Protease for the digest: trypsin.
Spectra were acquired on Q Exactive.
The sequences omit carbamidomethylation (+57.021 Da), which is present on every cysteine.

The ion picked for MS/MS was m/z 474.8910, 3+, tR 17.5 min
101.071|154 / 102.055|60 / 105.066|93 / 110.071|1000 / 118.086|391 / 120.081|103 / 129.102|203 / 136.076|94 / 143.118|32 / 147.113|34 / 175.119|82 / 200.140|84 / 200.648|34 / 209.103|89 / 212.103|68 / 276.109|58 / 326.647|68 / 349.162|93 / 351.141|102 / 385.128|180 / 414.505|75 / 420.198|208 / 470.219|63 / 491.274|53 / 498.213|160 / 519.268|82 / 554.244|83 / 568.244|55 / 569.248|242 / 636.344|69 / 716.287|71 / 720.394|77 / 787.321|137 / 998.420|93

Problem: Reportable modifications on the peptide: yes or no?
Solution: Yes. What should be reported: oxidation on M6.

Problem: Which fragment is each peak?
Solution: [(118.086, "y(1) +V"), (636.344, "y(6)"), (385.128, "b(3) +SCH"), (498.213, "b(4) +L"), (569.248, "b(5) +A"), (716.287, "b(6) +M[+15.9949]"), (787.321, "b(7) +A"), (998.420, "b(9) +PN"), (568.244, "b(10)^2 +H"), (470.219, "a(4)"), (209.103, "internal HA"), (212.103, "internal PN"), (349.162, "internal PNH"), (420.198, "internal APNH"), (519.268, "internal PNHAV"), (110.071, "imm. H")]

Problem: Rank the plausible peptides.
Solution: SCHLAM[+15.9949]APNHAVV (99%)

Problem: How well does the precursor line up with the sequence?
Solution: Calc. m/z 474.8921, error -2.3 ppm.

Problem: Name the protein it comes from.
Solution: Lactotransferrin (LTF, P02788), residues 607 to 619.

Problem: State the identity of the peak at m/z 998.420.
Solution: The peak at m/z 998.420 belongs to b(9), i.e. the first 9 residues (SCHLAMAPN), charge 1+.